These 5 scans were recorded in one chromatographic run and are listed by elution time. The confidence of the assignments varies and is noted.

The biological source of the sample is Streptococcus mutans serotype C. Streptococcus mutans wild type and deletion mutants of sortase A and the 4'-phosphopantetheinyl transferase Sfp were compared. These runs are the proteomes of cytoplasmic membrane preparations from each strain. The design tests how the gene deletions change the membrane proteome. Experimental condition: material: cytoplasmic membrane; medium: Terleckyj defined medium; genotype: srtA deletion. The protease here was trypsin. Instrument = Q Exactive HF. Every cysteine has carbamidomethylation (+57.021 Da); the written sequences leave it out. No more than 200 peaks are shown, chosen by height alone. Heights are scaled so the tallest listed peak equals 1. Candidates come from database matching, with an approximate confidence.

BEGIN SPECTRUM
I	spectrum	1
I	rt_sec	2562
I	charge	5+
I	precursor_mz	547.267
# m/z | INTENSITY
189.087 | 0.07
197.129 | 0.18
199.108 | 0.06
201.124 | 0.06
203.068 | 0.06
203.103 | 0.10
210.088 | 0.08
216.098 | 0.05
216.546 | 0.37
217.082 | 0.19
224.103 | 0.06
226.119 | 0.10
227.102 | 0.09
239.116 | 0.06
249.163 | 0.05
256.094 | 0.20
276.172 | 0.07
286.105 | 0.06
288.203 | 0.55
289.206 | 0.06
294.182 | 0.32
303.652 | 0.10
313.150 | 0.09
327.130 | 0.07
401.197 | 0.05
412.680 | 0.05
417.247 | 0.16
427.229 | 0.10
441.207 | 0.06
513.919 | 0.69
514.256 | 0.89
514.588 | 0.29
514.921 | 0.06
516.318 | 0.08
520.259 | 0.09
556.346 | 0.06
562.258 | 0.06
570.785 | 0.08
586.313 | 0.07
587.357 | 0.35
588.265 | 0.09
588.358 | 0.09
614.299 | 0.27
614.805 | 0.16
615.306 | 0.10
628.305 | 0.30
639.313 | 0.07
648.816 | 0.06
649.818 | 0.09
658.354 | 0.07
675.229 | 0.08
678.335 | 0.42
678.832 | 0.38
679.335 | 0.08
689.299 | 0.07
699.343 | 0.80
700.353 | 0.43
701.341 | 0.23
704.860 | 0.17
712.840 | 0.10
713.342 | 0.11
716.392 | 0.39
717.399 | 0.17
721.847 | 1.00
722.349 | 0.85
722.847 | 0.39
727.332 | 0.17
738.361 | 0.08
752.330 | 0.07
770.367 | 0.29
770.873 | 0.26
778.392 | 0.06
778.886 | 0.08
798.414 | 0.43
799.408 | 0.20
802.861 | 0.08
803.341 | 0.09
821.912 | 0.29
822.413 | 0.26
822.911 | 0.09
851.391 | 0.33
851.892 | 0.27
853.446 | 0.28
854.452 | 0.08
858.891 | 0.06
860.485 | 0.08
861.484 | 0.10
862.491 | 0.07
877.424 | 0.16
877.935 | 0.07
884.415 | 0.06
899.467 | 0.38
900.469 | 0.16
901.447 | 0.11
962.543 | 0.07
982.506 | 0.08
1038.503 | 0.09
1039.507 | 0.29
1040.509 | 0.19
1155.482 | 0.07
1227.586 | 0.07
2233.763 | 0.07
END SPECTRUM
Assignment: TTDSAGKEIKPEMDSDKTVANGYFK (0.90)
Share of listed intensity explained: 24%
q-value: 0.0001
Protein's organism: Streptococcus mutans
Interpreted peaks: 203.103 (b2), 276.172 (y2-H2O), 294.182 (y2), 514.256 (y4), 628.305 (y5), 699.343 (y6), 700.353 (y6+i), 798.414 (y7), 802.861 (y14(2+)), 851.391 (y15(2+)), 851.892 (y15(2+)+i), 899.467 (y8), 900.469 (y8+i)

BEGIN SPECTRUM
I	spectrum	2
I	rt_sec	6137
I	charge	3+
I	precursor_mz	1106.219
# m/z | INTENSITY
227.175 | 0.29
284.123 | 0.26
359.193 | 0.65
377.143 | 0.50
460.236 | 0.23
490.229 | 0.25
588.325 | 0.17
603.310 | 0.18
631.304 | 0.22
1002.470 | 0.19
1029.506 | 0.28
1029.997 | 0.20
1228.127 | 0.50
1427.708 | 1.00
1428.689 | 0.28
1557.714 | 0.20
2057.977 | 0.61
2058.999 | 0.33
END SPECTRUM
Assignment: ILFNDIM[Oxidation]PADLPYLQEPNNANLTDKTPDK (0.90)
Share of listed intensity explained: 73%
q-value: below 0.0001
Protein's organism: Streptococcus mutans
Interpreted peaks: 227.175 (b2), 284.123 (int PAD), 359.193 (y3), 377.143 (int FND), 460.236 (y4), 490.229 (int LFND), 588.325 (y5), 603.310 (b5), 631.304 (int PYLQE), 1029.506 (y18(2+)), 1427.708 (y13), 2057.977 (y18)

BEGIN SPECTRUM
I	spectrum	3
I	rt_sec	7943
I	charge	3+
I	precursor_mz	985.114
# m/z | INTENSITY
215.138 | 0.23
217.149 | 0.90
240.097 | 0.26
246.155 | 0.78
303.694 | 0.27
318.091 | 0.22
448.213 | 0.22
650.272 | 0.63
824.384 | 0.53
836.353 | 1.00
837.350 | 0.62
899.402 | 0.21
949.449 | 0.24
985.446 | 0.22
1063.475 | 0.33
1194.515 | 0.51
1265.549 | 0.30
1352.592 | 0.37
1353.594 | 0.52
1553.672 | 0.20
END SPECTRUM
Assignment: EQANPANVTVSDDFLSAMNLWSDSDAR (0.90)
Share of listed intensity explained: 73%
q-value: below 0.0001
Interpreted peaks: 240.097 (b2-H2O), 246.155 (y2), 318.091 (int SDD), 448.213 (y4), 650.272 (y6), 824.384 (b8), 836.353 (y7), 837.350 (y7+i), 1063.475 (y9), 1194.515 (y10), 1265.549 (y11), 1352.592 (y12), 1353.594 (y12+i)

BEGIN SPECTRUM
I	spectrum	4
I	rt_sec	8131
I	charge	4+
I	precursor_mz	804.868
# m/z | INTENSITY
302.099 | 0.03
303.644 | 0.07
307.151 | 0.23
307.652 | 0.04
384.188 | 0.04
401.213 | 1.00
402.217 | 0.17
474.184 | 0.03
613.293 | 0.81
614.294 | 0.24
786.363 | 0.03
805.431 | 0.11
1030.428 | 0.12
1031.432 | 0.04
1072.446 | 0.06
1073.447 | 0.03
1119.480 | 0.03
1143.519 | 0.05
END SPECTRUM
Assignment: ALEGDTAQEDIIMELMHTVDDYIPDPER (0.60)
Interpreted peaks: 302.099 (int EGD), 307.151 (y5(2+)), 307.652 (y5(2+)+i), 384.188 (y3-NH3), 401.213 (y3), 402.217 (y3+i), 613.293 (y5), 614.294 (y5+i), 786.363 (b8), 1030.428 (b10), 1031.432 (b10+i), 1119.480 (y9), 1143.519 (b11)

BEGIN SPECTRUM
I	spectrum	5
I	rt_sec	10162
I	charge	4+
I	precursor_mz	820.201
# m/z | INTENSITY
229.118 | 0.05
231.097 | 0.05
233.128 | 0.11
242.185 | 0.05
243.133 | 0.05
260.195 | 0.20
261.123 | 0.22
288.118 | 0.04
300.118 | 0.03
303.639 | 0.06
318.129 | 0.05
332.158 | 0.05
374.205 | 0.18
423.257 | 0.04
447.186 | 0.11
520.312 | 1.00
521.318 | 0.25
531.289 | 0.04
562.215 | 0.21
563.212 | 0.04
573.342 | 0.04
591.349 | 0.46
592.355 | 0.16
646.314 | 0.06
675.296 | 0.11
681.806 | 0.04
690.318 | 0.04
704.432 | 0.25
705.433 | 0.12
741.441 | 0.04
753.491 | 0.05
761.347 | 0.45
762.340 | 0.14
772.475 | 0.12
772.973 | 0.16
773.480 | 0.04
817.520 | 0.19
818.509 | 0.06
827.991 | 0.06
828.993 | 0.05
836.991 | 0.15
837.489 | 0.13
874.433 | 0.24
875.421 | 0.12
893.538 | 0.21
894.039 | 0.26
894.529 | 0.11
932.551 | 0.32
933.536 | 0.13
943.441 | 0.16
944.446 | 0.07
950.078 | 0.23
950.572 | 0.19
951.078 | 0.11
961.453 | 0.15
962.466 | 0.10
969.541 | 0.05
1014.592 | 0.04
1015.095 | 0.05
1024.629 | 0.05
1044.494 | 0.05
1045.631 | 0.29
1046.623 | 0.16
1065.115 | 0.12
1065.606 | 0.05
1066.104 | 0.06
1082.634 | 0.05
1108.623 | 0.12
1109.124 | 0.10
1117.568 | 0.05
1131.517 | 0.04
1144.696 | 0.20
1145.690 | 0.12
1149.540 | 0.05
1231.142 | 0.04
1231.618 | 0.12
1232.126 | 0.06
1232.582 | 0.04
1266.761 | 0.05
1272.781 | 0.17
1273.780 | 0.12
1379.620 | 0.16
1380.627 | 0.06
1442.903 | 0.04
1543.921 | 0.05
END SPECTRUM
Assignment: KAPSFDDLSTSTEILETGIKVIDLLAPYLK (0.99)
Share of listed intensity explained: 85%
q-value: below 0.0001
Protein's organism: Streptococcus mutans
Interpreted peaks: 229.118 (int DL), 231.097 (int TE), 233.128 (int PY-CO), 242.185 (y2-H2O), 243.133 (int EI), 260.195 (y2), 261.123 (int PY), 288.118 (int ETG), 300.118 (int STE-H2O), 318.129 (int STE), 332.158 (int PSF), 374.205 (int PYL), 423.257 (y3), 447.186 (int PSFD), 520.312 (y4), 521.318 (y4+i), 531.289 (b5), 562.215 (int PSFDD), 563.212 (int PSFDD+i), 591.349 (y5), 592.355 (y5+i), 646.314 (b6), 675.296 (int PSFDDL), 681.806 (b13-NH3(2+)), 690.318 (b13(2+)), 704.432 (y6), 705.433 (y6+i), 761.347 (b7), 772.475 (y14(2+)), 772.973 (y14(2+)+i), 773.480 (y14(2+)+2i), 817.520 (y7), 827.991 (y15-H2O(2+)), 836.991 (y15(2+)), 837.489 (y15(2+)+i), 874.433 (b8), 893.538 (y16(2+)), 894.039 (y16(2+)+i), 932.551 (y8), 943.441 (b9-H2O), 944.446 (b9-H2O+i), 950.078 (y17(2+)), 950.572 (y17(2+)+i), 951.078 (y17(2+)+2i), 961.453 (b9), 1014.592 (y18(2+)), 1015.095 (y18(2+)+i), 1044.494 (b10-H2O), 1045.631 (y9), 1065.115 (y19(2+)), 1108.623 (y20(2+)), 1109.124 (y20(2+)+i), 1131.517 (b11-H2O), 1144.696 (y10), 1145.690 (y10+i), 1149.540 (b11), 1231.142 (b23(2+)), 1232.582 (b12-H2O), 1272.781 (y11), 1273.780 (y11+i), 1379.620 (b13), 1380.627 (b13+i), 1442.903 (y13), 1543.921 (y14)